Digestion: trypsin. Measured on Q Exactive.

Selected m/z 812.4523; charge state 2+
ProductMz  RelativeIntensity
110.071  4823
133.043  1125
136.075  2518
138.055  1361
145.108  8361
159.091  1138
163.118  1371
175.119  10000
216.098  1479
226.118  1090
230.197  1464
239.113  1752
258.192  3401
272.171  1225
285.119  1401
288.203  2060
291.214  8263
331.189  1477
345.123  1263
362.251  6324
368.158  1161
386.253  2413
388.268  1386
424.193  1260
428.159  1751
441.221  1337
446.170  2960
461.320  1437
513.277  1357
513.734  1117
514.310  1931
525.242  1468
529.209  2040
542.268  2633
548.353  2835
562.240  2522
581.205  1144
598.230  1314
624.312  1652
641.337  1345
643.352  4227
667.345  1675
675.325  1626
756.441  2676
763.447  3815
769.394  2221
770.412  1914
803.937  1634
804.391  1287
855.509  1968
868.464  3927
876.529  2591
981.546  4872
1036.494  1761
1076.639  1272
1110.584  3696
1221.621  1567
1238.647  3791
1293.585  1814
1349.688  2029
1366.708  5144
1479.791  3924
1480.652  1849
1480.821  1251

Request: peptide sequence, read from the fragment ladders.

Precursor neutral mass is 1622.890 Da (m/z 812.4523, charge state 2+).

From a start of water plus a proton (19.018), the y ions read from the C-terminal end:
y1 175.119: +156.101 = R
y3 441.221: +266.102 = perhaps E + H (order unknown)
y4 542.268: +101.047 = T
y5 641.337: +99.069 = V
y6 769.394: +128.057 = Q
y7 868.464: +99.070 = V
y8 981.546: +113.082 = L/I
y9 1110.584: +129.038 = E
y10 1238.647: +128.063 = Q
y11 1366.708: +128.061 = Q
Whole peptide (MH+) minus the last y ion: 257.19 = L/I with the terminal +144.10

Start at 1.007 (a proton) and follow the b series from the N-terminus:
b1 258.192: +257.185 = L/I with the terminal +144.10
b2 386.253: +128.061 = Q
b3 514.310: +128.057 = Q
b4 643.352: +129.042 = E
b5 756.441: +113.089 = L/I
b6 855.509: +99.068 = V

The steps fix [+144.1021]-LQQELVQVT{266.102}R, where a mass stands for residues that they leave open. L stands for leucine or isoleucine, which have the same mass.

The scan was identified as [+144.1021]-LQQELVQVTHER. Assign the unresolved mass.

The gap of 266.102 is HE, calculated 266.102.
The whole peptide comes to 1622.886 Da, against 1622.890 measured.

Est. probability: 99%
Fragment matches: y1 (175.119); y3 (441.221); y4 (542.268); y5 (641.337); y6 (769.394); y7 (868.464); y8 (981.546); y9 (1110.584); y10 (1238.647); y11 (1366.708); b1 (258.192); b2 (386.253); b3 (514.310); b4 (643.352); b5 (756.441); b6 (855.509); y3-NH3 (424.193); y4-NH3 (525.242); y5-NH3 (624.312); y10-NH3 (1221.621); y11-NH3 (1349.688); a1 (230.197); parent-NH3 2+ (803.937); TH internal (239.113); THE internal (368.158); imm H (110.071); whole tag (145.108)